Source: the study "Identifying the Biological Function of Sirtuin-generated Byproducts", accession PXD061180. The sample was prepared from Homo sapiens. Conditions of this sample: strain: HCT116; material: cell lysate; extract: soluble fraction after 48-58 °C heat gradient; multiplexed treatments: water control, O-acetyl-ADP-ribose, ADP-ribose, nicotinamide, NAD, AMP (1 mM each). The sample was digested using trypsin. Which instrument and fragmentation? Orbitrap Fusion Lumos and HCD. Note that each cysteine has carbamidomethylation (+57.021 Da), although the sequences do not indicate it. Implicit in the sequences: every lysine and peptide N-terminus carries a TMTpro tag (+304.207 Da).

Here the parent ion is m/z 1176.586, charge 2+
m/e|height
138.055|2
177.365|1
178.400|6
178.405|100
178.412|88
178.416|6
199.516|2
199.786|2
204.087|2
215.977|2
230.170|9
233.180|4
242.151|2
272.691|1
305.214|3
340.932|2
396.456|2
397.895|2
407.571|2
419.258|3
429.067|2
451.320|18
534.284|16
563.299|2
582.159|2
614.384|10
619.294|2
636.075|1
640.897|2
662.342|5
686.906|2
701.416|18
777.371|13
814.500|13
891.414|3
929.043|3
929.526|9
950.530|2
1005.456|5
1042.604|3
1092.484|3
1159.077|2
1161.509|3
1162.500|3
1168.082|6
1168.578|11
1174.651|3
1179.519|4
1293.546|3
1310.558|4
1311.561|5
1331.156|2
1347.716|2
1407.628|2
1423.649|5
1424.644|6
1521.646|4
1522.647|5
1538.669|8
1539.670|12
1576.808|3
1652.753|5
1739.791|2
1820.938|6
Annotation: y1 (451.320); y2 (614.384); y3 (701.416); y4 (814.500); y5 (929.526); y6 (1042.604); y9 (1347.716); b1 (419.258); b2 (534.284); b3 (662.342); b4 (777.371); b5 (891.414); b6 (1005.456); b7 (1092.484); b8 (1179.519); b9 (1310.558); b10 (1423.649); b11 (1538.669); b8-H2O (1161.509); b8-NH3 (1162.500); b9-NH3 (1293.546); b11-NH3 (1521.646); p-NH3^2 (1168.082); cleaved tag (305.214); p-NH3^2 iso1 (1168.578); b9 iso1 (1311.561); b10 iso1 (1424.644); b11-NH3 iso1 (1522.647); b11 iso1 (1539.670)
Sequence: NDQDNNSSMIDISYK
Conf.: high
Modifications: only the fixed ones
Theoretical neutral mass: 2351.1560 Da
Intensity explained: 42%
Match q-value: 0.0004
Source protein: Intermembrane lipid transfer protein VPS13C (VPS13C, Q709C8)
Species: Homo sapiens
Order not fixed by the main ion series: none